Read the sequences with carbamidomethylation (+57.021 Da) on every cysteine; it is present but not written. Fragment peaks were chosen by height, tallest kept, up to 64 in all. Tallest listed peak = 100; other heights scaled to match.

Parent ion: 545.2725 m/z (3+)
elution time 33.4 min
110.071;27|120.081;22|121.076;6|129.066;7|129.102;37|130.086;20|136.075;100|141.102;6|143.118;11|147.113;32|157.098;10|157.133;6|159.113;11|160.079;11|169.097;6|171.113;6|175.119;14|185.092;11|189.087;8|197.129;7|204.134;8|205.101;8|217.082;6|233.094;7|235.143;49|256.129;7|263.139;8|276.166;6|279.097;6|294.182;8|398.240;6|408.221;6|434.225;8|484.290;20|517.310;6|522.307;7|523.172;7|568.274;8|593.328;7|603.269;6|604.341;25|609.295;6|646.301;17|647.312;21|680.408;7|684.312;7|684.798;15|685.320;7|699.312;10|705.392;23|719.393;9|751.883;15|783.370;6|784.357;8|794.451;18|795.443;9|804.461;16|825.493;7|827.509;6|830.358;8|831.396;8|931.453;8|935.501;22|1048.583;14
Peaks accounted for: 175.119 (y_1 +R), 517.310 (y_4 +QTL), 604.341 (y_5 +S), 705.392 (y_6 +T), 804.461 (y_7 +V), 935.501 (y_8 +M), 1048.583 (y_9 +L), 593.328 (y_10²⁺ +H), 751.883 (y_13²⁺ +TES), 233.094 (b_2 +MT), 699.312 (b_6), 830.358 (b_7 +M), 205.101 (a_2), 110.071 (immonium H)
Candidates, best first: {"MTESHLMVTSQTLR": "confident, 99%"}
Mass error: -0.4 ppm | Matched intensity: 24% | Backbone bonds with an ion: 10 of 13 | Source protein: DCC-interacting protein 13-beta (Appl2, Q8K3G9) | Location: 530-543 | Observed mass: 1632.796 Da | Stretches of unproven order: E3-S4, Q11-L13

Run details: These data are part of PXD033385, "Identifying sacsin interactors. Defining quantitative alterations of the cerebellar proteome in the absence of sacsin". Organisms in this study: Homo sapiens and Mus musculus. Recorded for this sample: strain: C57BL/6; material: cerebellum; genotype: wild type; extract: whole tissue lysate (8 M urea); method: Orbitrap Exploris 480. Cleaved with trypsin. Precursors were fragmented using HCD.